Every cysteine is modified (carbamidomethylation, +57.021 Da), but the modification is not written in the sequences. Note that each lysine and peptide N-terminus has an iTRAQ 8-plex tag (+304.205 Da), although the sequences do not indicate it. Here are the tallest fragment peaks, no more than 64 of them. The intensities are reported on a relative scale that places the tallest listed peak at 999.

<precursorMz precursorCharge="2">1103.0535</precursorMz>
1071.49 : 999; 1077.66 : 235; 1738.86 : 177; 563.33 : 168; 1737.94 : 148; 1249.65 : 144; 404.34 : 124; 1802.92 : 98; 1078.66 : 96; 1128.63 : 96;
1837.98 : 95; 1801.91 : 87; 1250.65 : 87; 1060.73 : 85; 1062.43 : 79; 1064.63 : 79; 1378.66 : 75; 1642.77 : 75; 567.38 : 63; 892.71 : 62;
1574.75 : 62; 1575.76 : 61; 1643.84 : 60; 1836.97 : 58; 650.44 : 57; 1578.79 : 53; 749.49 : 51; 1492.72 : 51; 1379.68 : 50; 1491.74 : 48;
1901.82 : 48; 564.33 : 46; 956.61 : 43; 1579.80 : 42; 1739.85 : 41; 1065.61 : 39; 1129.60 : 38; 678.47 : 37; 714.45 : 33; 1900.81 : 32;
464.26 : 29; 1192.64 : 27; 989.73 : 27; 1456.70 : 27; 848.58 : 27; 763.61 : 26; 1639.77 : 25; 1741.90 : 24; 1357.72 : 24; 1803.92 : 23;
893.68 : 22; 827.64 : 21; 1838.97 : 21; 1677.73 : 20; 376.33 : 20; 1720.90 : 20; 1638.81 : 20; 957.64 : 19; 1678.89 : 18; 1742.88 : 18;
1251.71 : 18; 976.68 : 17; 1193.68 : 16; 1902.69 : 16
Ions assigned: [(376.33, "a1"), (404.34, "b1"), (464.26, "y4"), (563.33, "y5"), (564.33, "y5 M+1"), (567.38, "b2"), (678.47, "y6"), (714.45, "b3"), (749.49, "y7"), (827.64, "b4"), (848.58, "y8"), (956.61, "b5"), (957.64, "b5 M+1"), (1077.66, "y10"), (1078.66, "y10 M+1"), (1128.63, "b7"), (1129.60, "b7 M+1"), (1192.64, "y11"), (1193.68, "y11 M+1"), (1249.65, "y12"), (1250.65, "y12 M+1"), (1357.72, "b9"), (1378.66, "y13"), (1379.68, "y13 M+1"), (1456.70, "b10"), (1491.74, "y14"), (1492.72, "y14 M+1"), (1638.81, "y15"), (1642.77, "b12"), (1643.84, "b12 M+1"), (1741.90, "b13"), (1742.88, "b13 M+1"), (1801.91, "y16"), (1802.92, "y16 M+1")]
Peptide: VYM[+15.9949]LEGDTQVADVTTSR 99%
PTMs: oxidation on M3
Formula: C86[13C]7H153N24[15N]O34S
Precursor error: -0.6 ppm
Backbone bonds with an ion: 12 of 16
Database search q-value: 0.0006
Protein match: Fatty acid synthase (Fasn, P12785)
Position in protein: 1067-1083
Precursor neutral mass: 2204.092 Da
Order not shown by the fragments: T8-Q9, T14-R17

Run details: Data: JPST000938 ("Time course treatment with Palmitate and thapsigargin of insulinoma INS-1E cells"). The specimen is from Rattus rattus. The sample: material: INS-1E insulinoma cells; strain: INS-1E. Digested with trypsin. The fragmentation method was CID, and the measurements were made on LTQ Orbitrap Velos. Fragments were measured at unit resolution, so match them within 0.5 m/z.